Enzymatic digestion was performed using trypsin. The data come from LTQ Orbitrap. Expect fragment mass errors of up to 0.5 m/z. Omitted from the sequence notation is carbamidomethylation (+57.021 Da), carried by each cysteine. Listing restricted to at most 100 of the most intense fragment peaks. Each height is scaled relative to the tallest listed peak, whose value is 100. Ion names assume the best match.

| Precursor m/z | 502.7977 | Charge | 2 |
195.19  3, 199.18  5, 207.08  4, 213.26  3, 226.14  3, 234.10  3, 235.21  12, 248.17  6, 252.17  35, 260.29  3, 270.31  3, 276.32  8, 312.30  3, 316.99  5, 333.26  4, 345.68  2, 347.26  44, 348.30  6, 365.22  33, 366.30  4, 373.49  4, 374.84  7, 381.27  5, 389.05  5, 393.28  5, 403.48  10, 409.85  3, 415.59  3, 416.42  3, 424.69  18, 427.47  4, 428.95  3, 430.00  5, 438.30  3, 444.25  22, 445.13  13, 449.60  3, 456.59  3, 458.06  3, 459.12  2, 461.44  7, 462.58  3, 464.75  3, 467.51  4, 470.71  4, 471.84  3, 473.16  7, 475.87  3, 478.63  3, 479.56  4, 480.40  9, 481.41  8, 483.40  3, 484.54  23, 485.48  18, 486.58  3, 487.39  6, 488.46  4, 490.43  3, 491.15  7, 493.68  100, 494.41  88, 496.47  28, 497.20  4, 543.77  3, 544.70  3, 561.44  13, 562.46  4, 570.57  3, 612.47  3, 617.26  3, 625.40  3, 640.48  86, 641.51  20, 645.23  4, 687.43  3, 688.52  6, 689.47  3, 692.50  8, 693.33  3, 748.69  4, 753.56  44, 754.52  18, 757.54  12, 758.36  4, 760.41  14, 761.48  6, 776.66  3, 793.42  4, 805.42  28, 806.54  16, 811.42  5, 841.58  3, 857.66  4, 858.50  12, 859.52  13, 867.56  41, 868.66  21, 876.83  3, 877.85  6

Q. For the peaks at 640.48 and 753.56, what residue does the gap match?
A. The gap amounts to 113.08; the matching residue is leucine or isoleucine (L/I) at residue mass 113.08.

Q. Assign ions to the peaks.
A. 234.10 b2-H2O; 235.21 b2-NH3; 248.17 y2; 252.17 b2; 347.26 y3; 365.22 b3; 366.30 b3 isotope; 444.25 y4 or b4-H2O; 493.68 precursor-H2O²⁺; 561.44 b5; 562.46 b5 isotope; 640.48 y6; 641.51 y6 isotope; 753.56 y7; 754.52 y7 isotope; 757.54 b7; 758.36 b7 isotope; 858.50 b8; 867.56 y8; 868.66 y8 isotope

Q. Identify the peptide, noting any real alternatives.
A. HNIPVPVTK (high, 99%)

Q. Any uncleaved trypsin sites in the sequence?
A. No.